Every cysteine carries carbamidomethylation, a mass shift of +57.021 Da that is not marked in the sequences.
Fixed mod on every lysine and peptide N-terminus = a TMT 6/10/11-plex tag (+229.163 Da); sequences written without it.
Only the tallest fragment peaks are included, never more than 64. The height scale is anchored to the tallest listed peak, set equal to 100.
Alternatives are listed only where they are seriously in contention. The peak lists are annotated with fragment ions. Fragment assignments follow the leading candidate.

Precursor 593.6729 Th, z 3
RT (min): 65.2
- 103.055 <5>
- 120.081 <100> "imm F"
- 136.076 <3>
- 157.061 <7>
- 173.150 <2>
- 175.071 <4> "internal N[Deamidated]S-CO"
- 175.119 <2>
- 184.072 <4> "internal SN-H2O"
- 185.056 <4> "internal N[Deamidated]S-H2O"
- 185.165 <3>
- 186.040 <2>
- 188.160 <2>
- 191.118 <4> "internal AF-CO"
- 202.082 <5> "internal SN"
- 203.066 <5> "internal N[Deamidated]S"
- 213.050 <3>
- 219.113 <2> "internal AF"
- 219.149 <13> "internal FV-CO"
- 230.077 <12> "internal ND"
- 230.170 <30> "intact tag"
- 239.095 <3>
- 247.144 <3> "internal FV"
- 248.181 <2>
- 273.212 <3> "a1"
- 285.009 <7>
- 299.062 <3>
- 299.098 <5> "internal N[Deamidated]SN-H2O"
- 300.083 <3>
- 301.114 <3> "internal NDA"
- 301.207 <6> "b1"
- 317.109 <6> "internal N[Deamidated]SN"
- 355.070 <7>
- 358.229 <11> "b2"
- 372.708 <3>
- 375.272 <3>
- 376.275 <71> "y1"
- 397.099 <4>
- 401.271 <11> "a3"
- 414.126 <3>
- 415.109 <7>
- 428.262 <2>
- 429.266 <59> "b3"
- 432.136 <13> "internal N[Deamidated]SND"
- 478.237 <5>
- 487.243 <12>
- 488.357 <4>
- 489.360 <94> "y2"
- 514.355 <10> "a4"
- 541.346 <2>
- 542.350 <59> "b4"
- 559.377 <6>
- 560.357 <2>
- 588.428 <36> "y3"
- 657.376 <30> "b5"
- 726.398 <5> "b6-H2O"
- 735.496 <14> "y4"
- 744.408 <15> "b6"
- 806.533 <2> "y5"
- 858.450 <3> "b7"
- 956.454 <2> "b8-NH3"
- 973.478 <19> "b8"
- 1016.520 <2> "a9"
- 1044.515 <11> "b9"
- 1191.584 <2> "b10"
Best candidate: AGALN[Deamidated]SNDAFVLK
P(correct): 99%
Mods: deamidation on N5
Formula: C74[13C]8H133N17[15N]2O24
Matched intensity: 86%
Bonds covered: 12 of 12
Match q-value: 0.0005
Stretches of unproven order: none

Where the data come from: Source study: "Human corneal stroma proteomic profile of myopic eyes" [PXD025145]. The sample material stems from Homo sapiens. Cross-sectional case-control study comparing the corneal stroma proteome of eyes with low versus high myopia, using lenticules removed during small incision lenticule extraction surgery. Nine eyes per group were pooled into three mixtures per group, labelled with TMT and analysed together in one multiplex split into fractions; key proteins were validated by PRM. Recorded for this sample: run type: fraction series; material: corneal stroma tissue (surgical lenticule); clinical group: myopia; tmt channels: low myopia (3 pools) and high myopia (3 pools); fraction: fraction 8. For digestion, trypsin was used. How were the spectra acquired? On Q Exactive, using HCD.